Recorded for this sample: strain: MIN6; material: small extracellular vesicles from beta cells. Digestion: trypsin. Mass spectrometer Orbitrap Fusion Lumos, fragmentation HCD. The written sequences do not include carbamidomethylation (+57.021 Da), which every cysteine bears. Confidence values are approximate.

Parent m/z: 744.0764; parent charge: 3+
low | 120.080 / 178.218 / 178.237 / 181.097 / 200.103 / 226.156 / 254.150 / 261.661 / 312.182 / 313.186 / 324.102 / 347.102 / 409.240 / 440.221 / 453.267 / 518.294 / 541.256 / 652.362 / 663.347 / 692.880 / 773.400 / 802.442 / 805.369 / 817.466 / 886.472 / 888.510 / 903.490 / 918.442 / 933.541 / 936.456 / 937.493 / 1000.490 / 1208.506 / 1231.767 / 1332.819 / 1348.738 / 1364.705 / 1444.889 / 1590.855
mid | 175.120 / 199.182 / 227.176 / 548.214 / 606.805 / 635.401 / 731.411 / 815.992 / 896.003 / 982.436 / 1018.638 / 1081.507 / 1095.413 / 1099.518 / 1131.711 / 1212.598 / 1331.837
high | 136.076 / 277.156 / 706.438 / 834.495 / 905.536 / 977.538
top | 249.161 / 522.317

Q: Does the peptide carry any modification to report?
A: No, none.

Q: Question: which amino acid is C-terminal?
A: Arginine [R].

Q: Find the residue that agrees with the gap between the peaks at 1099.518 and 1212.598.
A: The gap is 113.080, which matches leucine or isoleucine (L/I), residue mass 113.084.

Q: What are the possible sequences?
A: YLYCGELTVLLAQAIPLHR
How sure: confident

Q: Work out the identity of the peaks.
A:
- 175.12: y1
- 312.18: y2
- 522.32: y4
- 261.66: y4^2
- 635.40: y5
- 706.44: y6
- 834.50: y7
- 905.54: y8
- 453.27: y8^2
- 1131.71: y10
- 1331.84: y12
- 1444.89: y13
- 815.99: y15^2
- 896.00: y16^2
- 977.54: y17^2
- 277.16: b2
- 440.22: b3
- 1099.52: b9
- 1212.60: b10
- 817.47: y7-NH3
- 409.24: y7-NH3^2
- 888.51: y8-NH3
- 982.44: b8-H2O
- 1081.51: b9-H2O
- 249.16: a2
- 199.18: int. LL-CO
- 200.10: int. AQ
- 227.18: int. LL
- 313.19: int. LAQ
- 324.10: int. YC
- 347.10: int. CGE
- 136.08: immonium Y

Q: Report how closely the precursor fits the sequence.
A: The mass error is +4.2 ppm, as the calculated m/z is 744.0733.

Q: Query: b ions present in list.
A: b2, b3, b9 and b10.

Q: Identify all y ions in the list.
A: y1, y2, y4, y5, y6, y7, y8, y10, y12, y13, y15, y16 and y17.